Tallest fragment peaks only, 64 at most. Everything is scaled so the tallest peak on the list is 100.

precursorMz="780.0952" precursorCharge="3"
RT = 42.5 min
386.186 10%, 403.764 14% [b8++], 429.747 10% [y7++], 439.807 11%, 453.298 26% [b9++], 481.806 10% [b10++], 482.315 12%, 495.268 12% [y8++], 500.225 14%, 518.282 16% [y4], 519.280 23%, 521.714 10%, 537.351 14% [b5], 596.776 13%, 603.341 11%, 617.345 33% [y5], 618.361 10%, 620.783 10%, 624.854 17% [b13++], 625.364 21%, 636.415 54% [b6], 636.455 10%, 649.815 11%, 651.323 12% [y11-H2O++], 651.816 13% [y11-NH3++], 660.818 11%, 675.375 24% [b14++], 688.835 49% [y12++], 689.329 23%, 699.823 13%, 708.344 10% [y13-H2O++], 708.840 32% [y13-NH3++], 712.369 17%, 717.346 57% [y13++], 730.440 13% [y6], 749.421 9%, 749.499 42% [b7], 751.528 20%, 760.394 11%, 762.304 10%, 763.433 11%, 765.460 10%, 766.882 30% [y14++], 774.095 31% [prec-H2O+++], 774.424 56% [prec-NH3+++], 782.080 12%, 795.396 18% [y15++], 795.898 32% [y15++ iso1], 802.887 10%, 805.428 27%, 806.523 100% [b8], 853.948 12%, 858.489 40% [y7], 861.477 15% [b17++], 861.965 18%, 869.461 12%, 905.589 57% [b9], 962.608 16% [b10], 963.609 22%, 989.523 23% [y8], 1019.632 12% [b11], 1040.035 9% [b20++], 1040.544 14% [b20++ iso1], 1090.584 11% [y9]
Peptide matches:
1. GRLPLVLGVGGNN(deam)TMQIVEELK: 0.50
2. GRLPLVLGVGGN(deam)NTMQIVEELK: 0.45
Too few site-determining ions to place the modification firmly.
Observed mass: 2337.264 Da

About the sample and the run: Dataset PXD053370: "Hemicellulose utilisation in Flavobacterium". Species of origin: Flavobacterium sp. F52. Sample conditions: strain: DSM2064 (UW101); material: whole cells; medium: minimal A medium with glucose. Protein digestion was performed with trypsin. Run on Orbitrap Fusion.